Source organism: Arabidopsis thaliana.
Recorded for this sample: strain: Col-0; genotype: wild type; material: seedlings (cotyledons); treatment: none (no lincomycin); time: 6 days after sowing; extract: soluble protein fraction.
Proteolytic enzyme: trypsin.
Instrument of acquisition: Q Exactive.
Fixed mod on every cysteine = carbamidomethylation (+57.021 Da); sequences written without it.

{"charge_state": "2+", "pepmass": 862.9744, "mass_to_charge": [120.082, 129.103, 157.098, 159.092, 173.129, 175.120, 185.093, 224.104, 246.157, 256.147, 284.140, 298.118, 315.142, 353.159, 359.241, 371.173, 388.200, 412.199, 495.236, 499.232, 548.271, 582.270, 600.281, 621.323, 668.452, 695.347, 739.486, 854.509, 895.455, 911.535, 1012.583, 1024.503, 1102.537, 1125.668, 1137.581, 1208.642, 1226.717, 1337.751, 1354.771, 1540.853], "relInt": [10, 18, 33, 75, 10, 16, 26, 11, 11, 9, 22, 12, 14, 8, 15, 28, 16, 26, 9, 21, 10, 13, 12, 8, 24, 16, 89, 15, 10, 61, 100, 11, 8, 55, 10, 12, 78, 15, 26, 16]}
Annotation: y1 +R (175.12), y2 +A (246.16), y3 +I (359.24), y6 +PLV (668.45), y7 +A (739.49), y8 +D (854.51), y9 +G (911.54), y10 +T (1012.58), y11 +L (1125.67), y12 +T (1226.72), y13 +Q (1354.77), y14 +W (1540.85), b2 +SP (185.09), b3 +W (371.17), b4 +Q (499.23), b5 +T (600.28), y13-NH3 (1337.75), b3-H2O (353.16), b5-H2O (582.27), a2 (157.10), int. PW-CO (256.15), int. PW (284.14), int. PWQ (412.20), imm W (159.09)
Interpretation: SPWQTLTGDAPLVIAR
Estimated confidence: almost certain
Modified residues: none
Formula: C78H125N21O23
Calculated monoisotopic mass: 1723.9257 Da
Mass error: +4.9 ppm
Backbone bonds with an ion: 12 of 15
Order not fixed by the main ion series: S1-P2, P11-V13